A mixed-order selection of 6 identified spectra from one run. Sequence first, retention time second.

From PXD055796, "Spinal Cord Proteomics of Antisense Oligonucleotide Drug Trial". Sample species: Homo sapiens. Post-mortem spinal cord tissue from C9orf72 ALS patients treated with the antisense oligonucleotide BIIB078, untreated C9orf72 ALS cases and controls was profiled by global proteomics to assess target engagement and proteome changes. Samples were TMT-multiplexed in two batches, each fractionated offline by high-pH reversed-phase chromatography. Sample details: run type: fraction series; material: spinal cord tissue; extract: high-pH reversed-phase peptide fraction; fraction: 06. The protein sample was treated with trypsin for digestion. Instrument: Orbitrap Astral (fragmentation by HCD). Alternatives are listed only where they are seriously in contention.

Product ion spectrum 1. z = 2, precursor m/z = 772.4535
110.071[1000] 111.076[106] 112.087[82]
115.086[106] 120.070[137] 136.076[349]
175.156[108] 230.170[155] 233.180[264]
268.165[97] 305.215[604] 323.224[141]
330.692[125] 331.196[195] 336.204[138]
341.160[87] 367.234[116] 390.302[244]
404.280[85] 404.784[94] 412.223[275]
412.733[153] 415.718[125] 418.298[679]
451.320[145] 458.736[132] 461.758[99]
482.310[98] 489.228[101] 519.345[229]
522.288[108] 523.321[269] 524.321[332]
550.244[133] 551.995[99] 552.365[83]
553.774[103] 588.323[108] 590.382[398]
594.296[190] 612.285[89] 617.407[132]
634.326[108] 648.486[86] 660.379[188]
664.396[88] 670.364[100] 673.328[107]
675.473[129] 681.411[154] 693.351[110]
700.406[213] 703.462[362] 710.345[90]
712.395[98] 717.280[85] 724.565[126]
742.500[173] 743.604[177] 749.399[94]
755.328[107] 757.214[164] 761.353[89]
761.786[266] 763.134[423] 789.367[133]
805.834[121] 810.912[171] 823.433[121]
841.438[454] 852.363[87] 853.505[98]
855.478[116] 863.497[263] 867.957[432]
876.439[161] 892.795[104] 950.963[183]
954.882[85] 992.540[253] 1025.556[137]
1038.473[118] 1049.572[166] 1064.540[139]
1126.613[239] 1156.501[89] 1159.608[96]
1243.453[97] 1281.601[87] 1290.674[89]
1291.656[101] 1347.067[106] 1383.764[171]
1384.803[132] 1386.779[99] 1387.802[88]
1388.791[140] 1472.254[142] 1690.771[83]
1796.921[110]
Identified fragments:
| m/z | ion |
|---|---|
| 451.320 | y1 +K[TMTpro] |
| 552.365 | y2 +T |
| 681.411 | y3 +E |
| 841.438 | y4 +C[Carbamidomethyl] |
| 1025.556 | y6 +AL |
| 1126.613 | y7 +T |
| 418.298 | b1 +[TMTpro]-I |
| 519.345 | b2 +T |
| 590.382 | b3 +A |
| 703.462 | b4 +L |
| 863.497 | b5 +C[Carbamidomethyl] |
| 992.540 | b6 +E |
| 823.433 | y4-18 |
| 412.223 | y4-18^2 |
| 390.302 | a1 |
| 675.473 | a4 |
| 305.215 | intact tag |
Peptide: [TMTpro]-ITALC[Carbamidomethyl]ETK[TMTpro]
Conf.: near certain
Eluted at 6.0 min

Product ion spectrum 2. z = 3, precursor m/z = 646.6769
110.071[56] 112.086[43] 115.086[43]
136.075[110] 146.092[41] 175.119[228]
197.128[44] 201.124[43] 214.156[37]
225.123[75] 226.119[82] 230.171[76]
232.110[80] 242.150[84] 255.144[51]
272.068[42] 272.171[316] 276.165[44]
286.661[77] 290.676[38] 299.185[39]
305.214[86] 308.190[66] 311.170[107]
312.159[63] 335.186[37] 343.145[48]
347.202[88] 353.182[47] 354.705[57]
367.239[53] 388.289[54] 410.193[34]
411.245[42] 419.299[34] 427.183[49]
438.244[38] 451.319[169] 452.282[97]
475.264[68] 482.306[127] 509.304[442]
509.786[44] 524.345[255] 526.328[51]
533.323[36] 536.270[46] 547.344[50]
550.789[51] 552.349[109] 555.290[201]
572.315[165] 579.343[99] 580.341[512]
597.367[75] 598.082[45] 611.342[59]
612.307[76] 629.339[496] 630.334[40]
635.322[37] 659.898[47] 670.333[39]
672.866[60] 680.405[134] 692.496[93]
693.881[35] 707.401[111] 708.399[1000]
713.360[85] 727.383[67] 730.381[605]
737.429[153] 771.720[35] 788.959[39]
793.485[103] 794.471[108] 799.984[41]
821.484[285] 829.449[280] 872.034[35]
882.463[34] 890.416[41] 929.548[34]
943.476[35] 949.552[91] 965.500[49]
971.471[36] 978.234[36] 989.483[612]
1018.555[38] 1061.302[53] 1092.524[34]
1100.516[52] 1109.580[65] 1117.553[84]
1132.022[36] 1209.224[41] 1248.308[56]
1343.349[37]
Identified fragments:
| m/z | ion |
|---|---|
| 175.119 | y1 +R |
| 276.165 | y2 +T |
| 347.202 | y3 +A |
| 475.264 | y4 +Q |
| 572.315 | y5 +P |
| 286.661 | y5^2 |
| 629.339 | y6 +G |
| 730.381 | y7 +T |
| 829.449 | y8 +V |
| 989.483 | y9 +C[Carbamidomethyl] |
| 1117.553 | y10 +Q |
| 452.282 | b1 +[TMTpro]-F |
| 509.304 | b2 +G |
| 580.341 | b3 +A |
| 708.399 | b4 +Q |
| 821.484 | b5 +L |
| 949.552 | b6 +Q |
| 1109.580 | b7 +C[Carbamidomethyl] |
| 555.290 | y5-17 |
| 612.307 | y6-17 |
| 713.360 | y7-17 |
| 971.471 | y9-18 |
| 1100.516 | y10-17 |
| 552.349 | a3 |
| 680.405 | a4 |
| 793.485 | a5 |
| 201.124 | internal VT |
| 214.156 | internal QL-28 |
| 226.119 | internal PQ |
| 242.150 | internal QL |
| 112.086 | imm(R-17) |
| 305.214 | intact tag |
Peptide: [TMTpro]-FGAQLQC[Carbamidomethyl]VTGPQATR
Conf.: near certain
Eluted at 6.3 min

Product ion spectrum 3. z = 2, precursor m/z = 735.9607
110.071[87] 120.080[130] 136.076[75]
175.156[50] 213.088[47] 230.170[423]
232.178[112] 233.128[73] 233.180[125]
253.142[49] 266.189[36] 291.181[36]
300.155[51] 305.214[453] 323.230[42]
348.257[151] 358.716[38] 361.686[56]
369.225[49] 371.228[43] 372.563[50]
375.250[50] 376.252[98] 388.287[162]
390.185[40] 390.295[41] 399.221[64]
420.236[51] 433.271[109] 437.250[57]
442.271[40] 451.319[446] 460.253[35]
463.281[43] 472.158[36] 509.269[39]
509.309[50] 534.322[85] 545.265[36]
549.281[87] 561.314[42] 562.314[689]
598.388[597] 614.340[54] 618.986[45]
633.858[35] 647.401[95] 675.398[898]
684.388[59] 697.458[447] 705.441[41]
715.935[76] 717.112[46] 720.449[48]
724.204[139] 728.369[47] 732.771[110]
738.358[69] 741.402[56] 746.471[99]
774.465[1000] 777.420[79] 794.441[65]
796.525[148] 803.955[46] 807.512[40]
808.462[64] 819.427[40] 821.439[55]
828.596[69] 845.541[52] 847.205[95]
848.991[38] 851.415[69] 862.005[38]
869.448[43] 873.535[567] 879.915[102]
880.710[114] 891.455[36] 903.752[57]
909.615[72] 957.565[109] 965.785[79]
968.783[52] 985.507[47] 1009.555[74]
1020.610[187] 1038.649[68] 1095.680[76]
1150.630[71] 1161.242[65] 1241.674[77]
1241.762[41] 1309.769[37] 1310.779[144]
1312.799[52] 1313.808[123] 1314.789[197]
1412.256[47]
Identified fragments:
| m/z | ion |
|---|---|
| 451.319 | y1 +K[TMTpro] |
| 598.388 | y2 +F |
| 697.458 | y3 +V |
| 796.525 | y4 +V |
| 909.615 | y5 +I |
| 1038.649 | y6 +E |
| 1095.680 | y7 +G |
| 376.252 | b1 +[TMTpro]-A |
| 433.271 | b2 +G |
| 562.314 | b3 +E |
| 675.398 | b4 +I |
| 774.465 | b5 +V |
| 873.535 | b6 +V |
| 1020.610 | b7 +F |
| 348.257 | a1 |
| 534.322 | a3 |
| 647.401 | a4 |
| 746.471 | a5 |
| 845.541 | a6 |
| 300.155 | internal GEI |
| 399.221 | internal GEIV |
| 120.080 | imm(F) |
| 305.214 | intact tag |
Peptide: [TMTpro]-AGEIVVFK[TMTpro]
Conf.: near certain
Eluted at 8.7 min

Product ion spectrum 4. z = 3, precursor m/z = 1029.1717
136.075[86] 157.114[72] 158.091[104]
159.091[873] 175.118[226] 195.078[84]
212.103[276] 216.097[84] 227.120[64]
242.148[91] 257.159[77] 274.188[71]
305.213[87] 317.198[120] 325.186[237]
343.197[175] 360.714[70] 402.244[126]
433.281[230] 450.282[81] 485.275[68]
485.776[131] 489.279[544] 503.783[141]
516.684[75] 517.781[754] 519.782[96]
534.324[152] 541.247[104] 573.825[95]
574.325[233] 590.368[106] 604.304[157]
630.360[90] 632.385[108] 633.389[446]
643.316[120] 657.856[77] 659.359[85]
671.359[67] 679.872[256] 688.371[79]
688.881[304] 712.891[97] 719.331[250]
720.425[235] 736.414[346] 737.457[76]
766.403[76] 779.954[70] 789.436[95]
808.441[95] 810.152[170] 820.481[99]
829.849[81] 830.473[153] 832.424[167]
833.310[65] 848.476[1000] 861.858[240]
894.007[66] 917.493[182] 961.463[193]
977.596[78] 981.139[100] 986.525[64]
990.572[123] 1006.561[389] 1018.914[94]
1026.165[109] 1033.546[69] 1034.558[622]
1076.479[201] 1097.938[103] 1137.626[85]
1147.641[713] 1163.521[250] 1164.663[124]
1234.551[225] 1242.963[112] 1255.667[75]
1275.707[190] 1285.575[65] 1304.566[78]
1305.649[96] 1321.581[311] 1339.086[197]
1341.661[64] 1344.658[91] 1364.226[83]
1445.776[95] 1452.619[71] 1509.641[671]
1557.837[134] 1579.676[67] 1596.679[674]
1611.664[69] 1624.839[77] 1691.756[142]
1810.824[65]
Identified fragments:
| m/z | ion |
|---|---|
| 175.118 | y1 +R |
| 274.188 | y2 +V |
| 402.244 | y3 +Q |
| 489.279 | y4 +S |
| 604.304 | y5 +D |
| 719.331 | y6 +D |
| 832.424 | y7 +L |
| 961.463 | y8 +E |
| 1076.479 | y9 +D |
| 1163.521 | y10 +S |
| 1234.551 | y11 +A |
| 1321.581 | y12 +S |
| 1452.619 | y13 +M |
| 1509.641 | y14 +G |
| 1596.679 | y15 +S |
| 1810.824 | y17 +TL |
| 433.281 | b1 +[TMTpro]-Q |
| 534.324 | b2 +T |
| 633.389 | b3 +V |
| 720.425 | b4 +S |
| 848.476 | b5 +Q |
| 1034.558 | b6 +W |
| 1147.641 | b7 +L |
| 1275.707 | b8 +Q |
| 158.091 | y1-17 |
| 257.159 | y2-17 |
| 1304.566 | y12-17 |
| 1579.676 | y15-17 |
| 1691.756 | y16-18 |
| 830.473 | b5-18 |
| 820.481 | a5 |
| 1006.561 | a6 |
| 216.097 | internal SQ |
| 242.148 | internal LQ |
| 325.186 | internal LQT-18 |
| 343.197 | internal LQT |
| 159.091 | imm(W) |
| 305.213 | intact tag |
Peptide: [TMTpro]-QTVSQWLQTLSGMSASDELDDSQVR
Conf.: near certain
Eluted at 14.7 min

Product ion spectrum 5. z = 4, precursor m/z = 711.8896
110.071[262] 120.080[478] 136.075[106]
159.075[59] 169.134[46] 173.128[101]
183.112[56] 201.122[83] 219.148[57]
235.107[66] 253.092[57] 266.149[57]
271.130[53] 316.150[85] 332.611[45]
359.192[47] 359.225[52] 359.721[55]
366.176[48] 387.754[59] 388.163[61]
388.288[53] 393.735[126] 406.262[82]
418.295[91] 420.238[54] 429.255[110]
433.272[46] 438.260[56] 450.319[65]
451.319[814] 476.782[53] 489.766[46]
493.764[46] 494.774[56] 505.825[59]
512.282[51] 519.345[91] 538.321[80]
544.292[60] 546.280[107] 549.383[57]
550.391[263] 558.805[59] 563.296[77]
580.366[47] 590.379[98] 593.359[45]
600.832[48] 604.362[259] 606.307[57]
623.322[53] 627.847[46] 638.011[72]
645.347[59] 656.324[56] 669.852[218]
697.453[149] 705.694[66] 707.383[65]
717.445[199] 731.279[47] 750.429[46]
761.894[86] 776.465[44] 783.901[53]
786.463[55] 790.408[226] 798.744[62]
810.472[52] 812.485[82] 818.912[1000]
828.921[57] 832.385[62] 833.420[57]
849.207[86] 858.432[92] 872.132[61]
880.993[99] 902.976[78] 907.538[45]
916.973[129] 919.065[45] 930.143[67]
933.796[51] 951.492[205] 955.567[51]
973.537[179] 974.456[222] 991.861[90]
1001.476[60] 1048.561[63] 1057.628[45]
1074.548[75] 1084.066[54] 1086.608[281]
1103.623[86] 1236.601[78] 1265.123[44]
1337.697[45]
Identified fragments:
| m/z | ion |
|---|---|
| 451.319 | y1 +K[TMTpro] |
| 550.391 | y2 +V |
| 697.453 | y3 +F |
| 812.485 | y4 +D |
| 406.262 | b1 +[TMTpro]-T |
| 519.345 | b2 +I |
| 590.379 | b3 +A |
| 810.472 | b5 +YG |
| 973.537 | b6 +Y |
| 1086.608 | b7 +I |
| 669.852 | b9^2 +HD |
| 761.894 | b11^2 +PS |
| 790.408 | b12^2 +G |
| 818.912 | b13^2 +G |
| 916.973 | b15^2 +PV |
| 1074.548 | b18^2 +SLD |
| 858.432 | b14-18^2 |
| 951.492 | b16-18^2 |
| 707.383 | p-18^4 |
| 173.128 | internal SL-28 |
| 183.112 | internal SL-18 |
| 201.122 | internal SL |
| 235.107 | internal AY |
| 253.092 | internal HD |
| 316.150 | internal SLD |
| 366.176 | internal IHD |
| 110.071 | imm(H) |
| 120.080 | imm(F) |
| 136.075 | imm(Y) |
Peptide: [TMTpro]-TIAYGYIHDPSGGPVSLDFVK[TMTpro]
Conf.: near certain
Eluted at 12.0 min

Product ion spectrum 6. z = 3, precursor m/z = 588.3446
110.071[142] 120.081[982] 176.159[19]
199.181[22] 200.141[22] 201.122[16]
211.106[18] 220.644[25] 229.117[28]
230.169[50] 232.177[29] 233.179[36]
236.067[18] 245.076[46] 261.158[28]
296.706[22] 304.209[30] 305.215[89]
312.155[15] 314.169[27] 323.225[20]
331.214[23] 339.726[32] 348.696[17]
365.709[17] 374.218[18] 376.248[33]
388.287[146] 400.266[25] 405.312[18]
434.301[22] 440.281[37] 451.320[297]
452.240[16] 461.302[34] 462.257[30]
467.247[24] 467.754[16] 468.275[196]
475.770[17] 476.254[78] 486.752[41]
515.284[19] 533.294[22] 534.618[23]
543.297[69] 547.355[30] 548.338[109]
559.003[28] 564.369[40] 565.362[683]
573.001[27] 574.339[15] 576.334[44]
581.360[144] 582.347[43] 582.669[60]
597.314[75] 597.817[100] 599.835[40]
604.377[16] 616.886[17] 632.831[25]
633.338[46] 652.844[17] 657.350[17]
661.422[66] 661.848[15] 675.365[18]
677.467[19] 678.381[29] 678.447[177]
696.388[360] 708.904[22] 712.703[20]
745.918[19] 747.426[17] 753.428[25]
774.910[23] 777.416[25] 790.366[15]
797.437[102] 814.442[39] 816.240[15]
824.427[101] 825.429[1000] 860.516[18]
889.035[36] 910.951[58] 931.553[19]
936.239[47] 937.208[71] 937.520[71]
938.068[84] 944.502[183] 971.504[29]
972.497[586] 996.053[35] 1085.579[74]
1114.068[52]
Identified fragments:
| m/z | ion |
|---|---|
| 451.320 | y1 +K[TMTpro] |
| 565.362 | y2 +N |
| 678.447 | y3 +L |
| 339.726 | y3^2 |
| 468.275 | b1 +[TMTpro]-Y |
| 581.360 | b2 +L |
| 696.388 | b3 +D |
| 825.429 | b4 +E |
| 972.497 | b5 +F |
| 1085.579 | b6 +L |
| 548.338 | y2-17 |
| 661.422 | y3-17 |
| 331.214 | y3-17^2 |
| 678.381 | b3-18 |
| 440.281 | a1 |
| 797.437 | a4 |
| 944.502 | a5 |
| 582.347 | p-18^3 |
| 582.669 | p-17^3 |
| 201.122 | internal LD-28 |
| 229.117 | internal LD |
| 245.076 | internal DE |
| 261.158 | internal FL |
| 120.081 | imm(F) |
| 305.215 | intact tag |
Peptide: [TMTpro]-YLDEFLLNK[TMTpro]
Conf.: near certain
Eluted at 13.2 min